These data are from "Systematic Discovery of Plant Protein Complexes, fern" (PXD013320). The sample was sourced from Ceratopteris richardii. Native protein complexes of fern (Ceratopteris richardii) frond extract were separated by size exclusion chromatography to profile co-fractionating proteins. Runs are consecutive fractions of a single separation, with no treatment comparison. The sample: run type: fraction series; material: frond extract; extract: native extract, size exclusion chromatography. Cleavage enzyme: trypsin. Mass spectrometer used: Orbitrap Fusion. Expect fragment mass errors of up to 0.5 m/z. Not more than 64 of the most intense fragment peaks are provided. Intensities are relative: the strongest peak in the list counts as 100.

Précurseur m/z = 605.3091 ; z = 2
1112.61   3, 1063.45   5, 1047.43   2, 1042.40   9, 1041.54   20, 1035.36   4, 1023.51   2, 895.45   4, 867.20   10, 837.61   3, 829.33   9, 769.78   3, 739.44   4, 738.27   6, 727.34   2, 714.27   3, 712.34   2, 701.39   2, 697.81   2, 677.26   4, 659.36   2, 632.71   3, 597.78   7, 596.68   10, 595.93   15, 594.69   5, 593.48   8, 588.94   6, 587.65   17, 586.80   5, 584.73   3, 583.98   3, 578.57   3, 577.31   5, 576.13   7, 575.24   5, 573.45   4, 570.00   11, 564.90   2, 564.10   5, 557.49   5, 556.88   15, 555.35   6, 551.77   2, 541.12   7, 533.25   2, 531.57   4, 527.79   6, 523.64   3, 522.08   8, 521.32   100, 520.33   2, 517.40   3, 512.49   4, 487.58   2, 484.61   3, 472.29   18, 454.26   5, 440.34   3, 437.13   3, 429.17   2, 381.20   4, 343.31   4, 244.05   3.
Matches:
#1 PAPDKNDEPVK 0.99
Molecular formula: C52H84N14O19 | Theoretical neutral mass: 1208.6037 Da | Matched intensity: 51% | Residues the ladder does not order: P3-D4, N6-D7, P9-V10
Fragment assignments: y3 = 343.31, y4 = 472.29, y6 = 701.39, y7 = 829.33, y9 = 1041.54, y9^2 = 521.32, y10 = 1112.61, y10^2 = 556.88, b4 = 381.20, b7 = 738.27, b8 = 867.20, b10 = 1063.45, y4-18 = 454.26, y9-18 = 1023.51, parent-18^2 = 595.93, y9 iso1 = 1042.40